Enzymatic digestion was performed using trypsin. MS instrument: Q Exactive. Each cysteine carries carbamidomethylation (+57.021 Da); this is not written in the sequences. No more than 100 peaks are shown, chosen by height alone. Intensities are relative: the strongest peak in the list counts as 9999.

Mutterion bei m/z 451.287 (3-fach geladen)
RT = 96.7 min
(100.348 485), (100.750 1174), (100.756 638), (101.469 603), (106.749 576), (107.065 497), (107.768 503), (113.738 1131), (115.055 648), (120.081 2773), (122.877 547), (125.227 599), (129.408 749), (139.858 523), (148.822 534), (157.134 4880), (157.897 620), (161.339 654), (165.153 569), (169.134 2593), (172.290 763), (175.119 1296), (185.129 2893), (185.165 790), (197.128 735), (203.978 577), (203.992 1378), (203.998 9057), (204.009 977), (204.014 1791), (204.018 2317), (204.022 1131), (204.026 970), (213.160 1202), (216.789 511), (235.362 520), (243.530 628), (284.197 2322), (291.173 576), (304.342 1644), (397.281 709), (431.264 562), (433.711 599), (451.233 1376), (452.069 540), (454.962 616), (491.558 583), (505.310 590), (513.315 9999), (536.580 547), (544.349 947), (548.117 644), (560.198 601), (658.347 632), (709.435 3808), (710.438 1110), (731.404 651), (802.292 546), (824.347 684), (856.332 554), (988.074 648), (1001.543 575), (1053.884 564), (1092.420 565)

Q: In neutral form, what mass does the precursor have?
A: By the relation M = (m/z − 1.00728) × 3, M is 1350.839 Da.

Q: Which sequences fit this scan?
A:
1. AIVLFVPVPQLR: firm, 99%

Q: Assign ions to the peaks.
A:
imm F 120.081
a2 157.134
y1 175.119
b2 185.129
b3 284.197
b4 397.281
y4 513.315
b5 544.349
y6 709.435
y6 M+1 710.438

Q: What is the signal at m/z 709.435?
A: The ion at m/z 709.435 is y6, corresponding to the last 6 residues (PVPQLR), charge 1+.

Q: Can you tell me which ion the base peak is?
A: m/z 513.315 is due to y4, that is, the last 4 residues (PQLR), charge 1+.